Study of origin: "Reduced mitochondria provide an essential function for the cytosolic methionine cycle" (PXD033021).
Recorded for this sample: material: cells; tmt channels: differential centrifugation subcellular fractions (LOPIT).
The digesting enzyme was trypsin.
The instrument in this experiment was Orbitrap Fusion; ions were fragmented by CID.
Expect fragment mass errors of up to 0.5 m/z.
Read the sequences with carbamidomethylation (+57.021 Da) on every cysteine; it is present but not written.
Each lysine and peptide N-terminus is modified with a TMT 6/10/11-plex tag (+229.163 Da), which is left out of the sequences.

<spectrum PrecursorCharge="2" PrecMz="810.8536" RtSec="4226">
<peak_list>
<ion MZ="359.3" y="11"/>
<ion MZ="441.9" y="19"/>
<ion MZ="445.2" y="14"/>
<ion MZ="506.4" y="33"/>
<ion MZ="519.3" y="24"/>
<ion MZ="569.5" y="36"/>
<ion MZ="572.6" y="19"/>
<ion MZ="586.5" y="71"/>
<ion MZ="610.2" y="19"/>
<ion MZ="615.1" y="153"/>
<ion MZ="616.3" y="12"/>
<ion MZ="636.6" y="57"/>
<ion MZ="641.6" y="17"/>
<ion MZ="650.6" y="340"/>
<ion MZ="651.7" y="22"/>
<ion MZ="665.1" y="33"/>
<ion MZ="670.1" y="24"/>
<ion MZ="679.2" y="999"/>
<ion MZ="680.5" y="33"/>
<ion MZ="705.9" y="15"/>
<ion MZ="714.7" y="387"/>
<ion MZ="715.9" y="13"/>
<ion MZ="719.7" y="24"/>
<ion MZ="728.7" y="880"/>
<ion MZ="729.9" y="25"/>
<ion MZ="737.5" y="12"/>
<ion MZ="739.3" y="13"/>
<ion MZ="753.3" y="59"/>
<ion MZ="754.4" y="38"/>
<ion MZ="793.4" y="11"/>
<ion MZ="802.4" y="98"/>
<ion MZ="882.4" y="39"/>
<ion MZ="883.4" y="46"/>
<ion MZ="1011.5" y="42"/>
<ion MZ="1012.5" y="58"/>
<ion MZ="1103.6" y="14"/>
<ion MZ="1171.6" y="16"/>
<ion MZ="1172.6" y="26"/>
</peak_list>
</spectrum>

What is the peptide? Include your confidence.
ECPHEECGAGVF
ID confidence: confident, 99%

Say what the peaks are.
ion	m/z
b2	519.3
b4	753.3
b5	882.4
b6	1011.5
b6++	506.4
b8++	615.1
b9++	650.6
b10++	679.2
b11++	728.7
b4 isotope	754.4

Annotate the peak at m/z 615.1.
At m/z 615.1: b8++, corresponding to the first 8 residues (ECPHEECG), charge 2+.

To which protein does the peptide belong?
40S ribosomal protein S27a (PAPYR_4558, A0ABQ8UM12), residues 64 to 75.

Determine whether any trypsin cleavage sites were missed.
No missed cleavages.